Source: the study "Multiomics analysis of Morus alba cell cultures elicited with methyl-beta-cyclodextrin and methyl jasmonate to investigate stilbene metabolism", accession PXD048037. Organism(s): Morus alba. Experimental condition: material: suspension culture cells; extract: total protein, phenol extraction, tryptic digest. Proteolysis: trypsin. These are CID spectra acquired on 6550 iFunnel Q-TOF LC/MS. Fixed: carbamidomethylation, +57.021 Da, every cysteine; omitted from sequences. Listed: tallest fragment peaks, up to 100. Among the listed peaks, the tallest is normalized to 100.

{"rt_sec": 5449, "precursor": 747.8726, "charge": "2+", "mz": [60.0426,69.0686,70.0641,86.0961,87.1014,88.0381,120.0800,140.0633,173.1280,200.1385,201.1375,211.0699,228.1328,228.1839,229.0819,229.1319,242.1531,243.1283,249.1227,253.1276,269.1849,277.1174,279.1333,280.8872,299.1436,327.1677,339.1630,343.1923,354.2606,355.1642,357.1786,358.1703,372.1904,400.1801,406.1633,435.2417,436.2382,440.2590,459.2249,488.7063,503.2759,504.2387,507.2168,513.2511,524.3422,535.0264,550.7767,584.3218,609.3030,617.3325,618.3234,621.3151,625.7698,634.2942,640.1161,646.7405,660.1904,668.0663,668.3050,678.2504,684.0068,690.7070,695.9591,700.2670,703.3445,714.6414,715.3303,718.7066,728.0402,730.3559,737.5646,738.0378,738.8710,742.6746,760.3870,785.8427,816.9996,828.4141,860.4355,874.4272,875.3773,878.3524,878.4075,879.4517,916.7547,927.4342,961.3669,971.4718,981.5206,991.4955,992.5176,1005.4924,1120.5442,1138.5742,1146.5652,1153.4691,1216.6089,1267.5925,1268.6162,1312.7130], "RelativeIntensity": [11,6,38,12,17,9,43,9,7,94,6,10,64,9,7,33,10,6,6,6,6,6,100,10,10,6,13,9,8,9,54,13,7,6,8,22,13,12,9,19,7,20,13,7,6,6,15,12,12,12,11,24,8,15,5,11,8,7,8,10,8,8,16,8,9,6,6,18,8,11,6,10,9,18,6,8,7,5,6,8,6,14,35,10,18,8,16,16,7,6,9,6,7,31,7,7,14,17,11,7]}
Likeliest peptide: NLEFLEQWRPY [secure, 99%]
Theoretical neutral mass: 1493.7303 Da | Bond coverage: 7 of 10 | Specificity: one end was not made by the enzyme | Order not shown by the fragments: N1-L2, E6-Q7, P10-Y11
What each peak is:
ion	m/z
imm. P	70.0641
imm. L/I	86.0961
imm. F	120.0800
a2+	200.1385
b2+	228.1328
internal EF-CO	249.1227
internal EF	277.1174
y2+	279.1333
b3-H2O+	339.1630
b3+	357.1786
y3+	435.2417
b4+	504.2387
b5+	617.3325
y4+	621.3151
precursor-H2O++	738.8710
b7+	874.4272
y6+	878.4075
y7+	991.4955
y8-H2O+	1120.5442
y8+	1138.5742
b9+	1216.6089
y9+	1267.5925